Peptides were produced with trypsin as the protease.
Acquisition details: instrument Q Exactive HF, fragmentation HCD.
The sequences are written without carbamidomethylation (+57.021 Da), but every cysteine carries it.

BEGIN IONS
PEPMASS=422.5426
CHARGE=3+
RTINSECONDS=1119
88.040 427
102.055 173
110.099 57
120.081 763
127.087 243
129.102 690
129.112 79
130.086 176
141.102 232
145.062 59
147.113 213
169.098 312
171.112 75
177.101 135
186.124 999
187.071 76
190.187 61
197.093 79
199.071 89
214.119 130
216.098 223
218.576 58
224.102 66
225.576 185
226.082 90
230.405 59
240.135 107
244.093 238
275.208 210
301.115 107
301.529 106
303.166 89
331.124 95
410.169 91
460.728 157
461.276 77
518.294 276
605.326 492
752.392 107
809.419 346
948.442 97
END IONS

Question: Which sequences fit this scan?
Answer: {"NVNEGFSGGEKK": "99%"}

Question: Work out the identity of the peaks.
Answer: 147.11 y1 +K | 275.21 y2 +K | 461.28 y4 +GE | 518.29 y5 +G | 605.33 y6 +S | 303.17 y6^2 | 752.39 y7 +F | 809.42 y8 +G | 214.12 b2 +NV | 129.10 y1-H2O | 130.09 y1-NH3 | 460.73 y9-H2O^2 | 197.09 b2-NH3 | 186.12 a2 | 145.06 int SG | 187.07 int EG | 216.10 int NE-CO | 226.08 int NE-H2O | 244.09 int NE | 301.12 int NEG | 331.12 int SGGE | 102.06 immonium E | 120.08 immonium F

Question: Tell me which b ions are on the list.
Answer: b2.

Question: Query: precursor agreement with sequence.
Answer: The theoretical m/z is 422.5422, which gives an error of +0.9 ppm.

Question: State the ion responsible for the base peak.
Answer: m/z 186.124 is labelled a2, which refers to the first 2 residues (NV), charge 1+, minus CO.

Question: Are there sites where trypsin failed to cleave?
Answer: 1, namely after K11.